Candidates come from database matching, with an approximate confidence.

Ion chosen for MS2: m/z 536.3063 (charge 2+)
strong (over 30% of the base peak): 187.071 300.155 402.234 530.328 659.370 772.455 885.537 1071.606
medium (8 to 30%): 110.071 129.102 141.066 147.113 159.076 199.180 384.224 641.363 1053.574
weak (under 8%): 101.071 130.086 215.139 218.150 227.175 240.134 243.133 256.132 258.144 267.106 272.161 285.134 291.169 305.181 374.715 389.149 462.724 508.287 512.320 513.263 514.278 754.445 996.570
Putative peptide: GEIIEKPSAK (near certain)
Modified residues: none; Calculated mass: 1070.5972 Da; Precursor error: +0.8 ppm; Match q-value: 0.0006
Peak labels: 129.102 (y1-18), 130.086 (y1-17), 147.113 (y1), 159.076 (a2), 187.071 (b2), 199.180 (internal II-28), 215.139 (internal EI-28), 218.150 (y2), 227.175 (internal II), 240.134 (internal EK-18), 243.133 (internal EI), 258.144 (internal EK), 272.161 (a3), 300.155 (b3), 305.181 (y3), 384.224 (y4-18), 402.234 (y4), 512.320 (y5-18), 530.328 (y5), 641.363 (y6-18), 659.370 (y6), 754.445 (y7-18), 772.455 (y7), 885.537 (y8), 996.570 (y9-18), 1071.606 (prec)

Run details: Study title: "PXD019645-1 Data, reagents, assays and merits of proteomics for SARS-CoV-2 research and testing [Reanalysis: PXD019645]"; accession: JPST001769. Digestion enzyme: trypsin. Instrument | Orbitrap Fusion Lumos.